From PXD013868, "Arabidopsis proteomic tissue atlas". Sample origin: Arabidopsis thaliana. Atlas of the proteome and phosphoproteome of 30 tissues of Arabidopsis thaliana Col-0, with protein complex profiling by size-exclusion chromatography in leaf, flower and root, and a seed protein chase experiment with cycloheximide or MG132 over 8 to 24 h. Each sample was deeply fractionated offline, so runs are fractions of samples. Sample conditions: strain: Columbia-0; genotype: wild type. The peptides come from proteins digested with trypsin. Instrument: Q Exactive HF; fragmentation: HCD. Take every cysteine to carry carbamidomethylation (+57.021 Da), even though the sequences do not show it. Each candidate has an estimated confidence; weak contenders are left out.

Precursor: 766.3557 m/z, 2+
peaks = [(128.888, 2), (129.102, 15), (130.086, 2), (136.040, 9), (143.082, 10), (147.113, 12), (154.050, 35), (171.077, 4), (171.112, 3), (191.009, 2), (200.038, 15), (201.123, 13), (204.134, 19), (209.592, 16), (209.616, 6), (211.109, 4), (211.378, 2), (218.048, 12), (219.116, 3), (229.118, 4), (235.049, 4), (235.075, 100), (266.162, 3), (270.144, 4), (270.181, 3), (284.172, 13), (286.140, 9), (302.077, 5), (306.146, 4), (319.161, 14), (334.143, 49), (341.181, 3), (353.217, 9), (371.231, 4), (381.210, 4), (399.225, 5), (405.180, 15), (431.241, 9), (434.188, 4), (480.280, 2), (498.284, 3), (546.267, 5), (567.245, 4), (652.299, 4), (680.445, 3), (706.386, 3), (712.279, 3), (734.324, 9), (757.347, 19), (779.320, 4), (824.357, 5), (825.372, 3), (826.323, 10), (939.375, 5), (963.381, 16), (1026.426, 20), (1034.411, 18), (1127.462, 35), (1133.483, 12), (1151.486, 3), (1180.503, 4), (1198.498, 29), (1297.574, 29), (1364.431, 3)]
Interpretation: EVGLVAHNYDDN[+0.9840]GK
Posterior probability: 99%
Not ruled out: none
Mods: deamidation on N12
Molecular formula: C65H98N18O25
Precursor error: +1.2 ppm
Share of listed intensity explained: 29%
Fragment assignments: 757.347 [parent-H2O²⁺], 204.134 [y2], 1034.411 [y9], 963.381 [y8], 129.102 [y1-H2O], 319.161 [y3], 201.123 [a2], 1133.483 [y10], 147.113 [y1], 826.323 [y7], 286.140 [b3], 399.225 [b4], 211.109 [b2-H2O], 434.188 [y4], 381.210 [b4-H2O], 652.299 [y12²⁺], 567.245 [y10²⁺], 371.231 [a4], 229.118 [b2], 270.181 [int(VGL)], 706.386 [b7], 712.279 [y6], 480.280 [b5-H2O], 130.086 [y1-NH3]